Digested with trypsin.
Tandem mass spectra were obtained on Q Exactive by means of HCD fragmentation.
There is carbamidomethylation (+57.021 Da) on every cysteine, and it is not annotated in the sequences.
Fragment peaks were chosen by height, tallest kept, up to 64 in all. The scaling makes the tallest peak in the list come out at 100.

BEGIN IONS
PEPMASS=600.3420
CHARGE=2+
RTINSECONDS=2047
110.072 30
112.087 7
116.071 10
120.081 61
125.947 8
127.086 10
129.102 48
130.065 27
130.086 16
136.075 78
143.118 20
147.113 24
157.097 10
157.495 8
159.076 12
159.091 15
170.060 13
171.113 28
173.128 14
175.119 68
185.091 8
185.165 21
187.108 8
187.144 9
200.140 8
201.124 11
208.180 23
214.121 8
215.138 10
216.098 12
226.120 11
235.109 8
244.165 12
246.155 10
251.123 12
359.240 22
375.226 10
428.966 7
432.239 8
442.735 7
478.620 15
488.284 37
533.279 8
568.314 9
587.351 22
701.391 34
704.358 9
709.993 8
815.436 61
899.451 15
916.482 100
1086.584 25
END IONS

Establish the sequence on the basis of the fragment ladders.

Precursor m/z 600.3420 at 2+ works out to 1198.669 Da neutral mass.

From the C-terminus, the y series, with water plus one proton (19.018) as its origin:
y1 175.119: +156.101 = R
y2 246.155: +71.036 = A
y3 359.240: +113.085 = L/I
y4 488.284: +129.044 = E
y5 587.351: +99.067 = V
y6 701.391: +114.040 = N
y7 815.436: +114.045 = N
y8 916.482: +101.046 = T
y10 1086.584: +170.102 = a gap that may be A + V, or G + L/I (this step gives no order)
Step from the last y ion to MH+: 113.09 = L/I

Result: L[gap 170.102]TNNVELAR, incomplete where a mass is shown. I and L are not distinguished.

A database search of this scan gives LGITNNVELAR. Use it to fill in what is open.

The gap of 170.102 is GI, calculated 170.106.
Calculated mass 1198.667 Da; observed 1198.669 Da.

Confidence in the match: 99%
Fragment ions: 175.119 [y1], 246.155 [y2], 359.240 [y3], 488.284 [y4], 587.351 [y5], 701.391 [y6], 815.436 [y7], 916.482 [y8], 1086.584 [y10], 171.113 [b2], 899.451 [y8-NH3], 143.118 [a2], 187.144 [IT-CO internal], 214.121 [NV internal], 215.138 [IT internal], 216.098 [TN internal], 112.087 [imm(R-NH3)]